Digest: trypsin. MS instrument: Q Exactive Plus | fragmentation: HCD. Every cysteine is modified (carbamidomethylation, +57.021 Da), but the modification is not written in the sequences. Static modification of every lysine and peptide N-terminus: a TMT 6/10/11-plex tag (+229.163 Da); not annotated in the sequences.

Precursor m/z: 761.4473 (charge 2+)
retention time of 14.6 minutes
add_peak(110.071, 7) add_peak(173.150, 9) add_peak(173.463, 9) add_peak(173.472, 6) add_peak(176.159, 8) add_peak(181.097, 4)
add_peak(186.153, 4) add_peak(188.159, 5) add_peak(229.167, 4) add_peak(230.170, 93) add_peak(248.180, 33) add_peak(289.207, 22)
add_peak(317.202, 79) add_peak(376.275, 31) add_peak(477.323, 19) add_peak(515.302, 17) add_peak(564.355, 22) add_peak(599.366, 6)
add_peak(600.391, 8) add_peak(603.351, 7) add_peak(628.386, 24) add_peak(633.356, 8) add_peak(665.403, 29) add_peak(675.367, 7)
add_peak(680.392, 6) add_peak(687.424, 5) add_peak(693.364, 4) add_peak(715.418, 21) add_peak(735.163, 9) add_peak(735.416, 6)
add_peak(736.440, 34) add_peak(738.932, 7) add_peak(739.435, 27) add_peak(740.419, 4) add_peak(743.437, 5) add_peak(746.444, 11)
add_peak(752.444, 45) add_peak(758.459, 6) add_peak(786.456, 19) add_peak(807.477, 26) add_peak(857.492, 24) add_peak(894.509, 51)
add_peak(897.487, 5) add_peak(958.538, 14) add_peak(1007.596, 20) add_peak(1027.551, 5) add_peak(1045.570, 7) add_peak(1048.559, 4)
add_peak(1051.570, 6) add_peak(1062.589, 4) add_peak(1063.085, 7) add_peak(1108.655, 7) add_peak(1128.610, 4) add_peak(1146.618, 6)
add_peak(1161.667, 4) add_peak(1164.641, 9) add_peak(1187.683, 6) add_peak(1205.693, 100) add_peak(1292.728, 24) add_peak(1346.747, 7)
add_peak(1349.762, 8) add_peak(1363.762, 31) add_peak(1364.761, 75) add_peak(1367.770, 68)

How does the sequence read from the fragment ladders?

Precursor m/z 761.4473, charge 2+, neutral mass 1520.880 Da.

y series, read from the C-terminus, starting from water plus a proton (19.018):
y1 376.275: +357.257 = K(+229.16)
y2 477.323: +101.048 = T
y3 564.355: +87.032 = S
y4 665.403: +101.048 = T
y5 736.440: +71.037 = A
y6 807.477: +71.037 = A
y7 894.509: +87.032 = S
y8 1007.596: +113.087 = L/I
y10 1205.693: +198.097 = a gap (could be P + T, in either order)
Remainder from the last y ion to MH+: 316.19 = S with the terminal +229.16

From a start of one proton (1.007), the b ions read from the N-terminal end:
b1 317.202: +316.195 = S with the terminal +229.16
b3 515.302: +198.100 = a gap (could be P + T, in either order)
b4 628.386: +113.084 = L/I
b5 715.418: +87.032 = S
b6 786.456: +71.038 = A
b7 857.492: +71.036 = A
b8 958.538: +101.046 = T
b9 1045.570: +87.032 = S
b10 1146.618: +101.048 = T
Final b -> MH+ less water: 357.26 = K(+229.16)

These steps get as far as S<gap 198.100>LSAATSTK, leaving the gaps open. L is written for L/I.

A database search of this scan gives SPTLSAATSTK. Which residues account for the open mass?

198.100: PT, 198.100 by calculation
Calculated mass 1520.882 Da; observed 1520.880 Da.

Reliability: 99%
Matched peaks: [(1205.693, "y10"), (230.170, "tag ion"), (317.202, "b1"), (894.509, "y7"), (752.444, "p-18(2+)"), (736.440, "y5"), (376.275, "y1"), (665.403, "y4"), (807.477, "y6"), (628.386, "b4"), (857.492, "b7"), (564.355, "y3"), (289.207, "a1"), (715.418, "b5"), (1007.596, "y8"), (477.323, "y2"), (786.456, "b6"), (515.302, "b3"), (958.538, "b8"), (600.391, "a4"), (1045.570, "b9"), (603.351, "y10(2+)"), (1146.618, "b10"), (1187.683, "y10-18"), (758.459, "a6"), (687.424, "a5"), (1128.610, "b10-18")]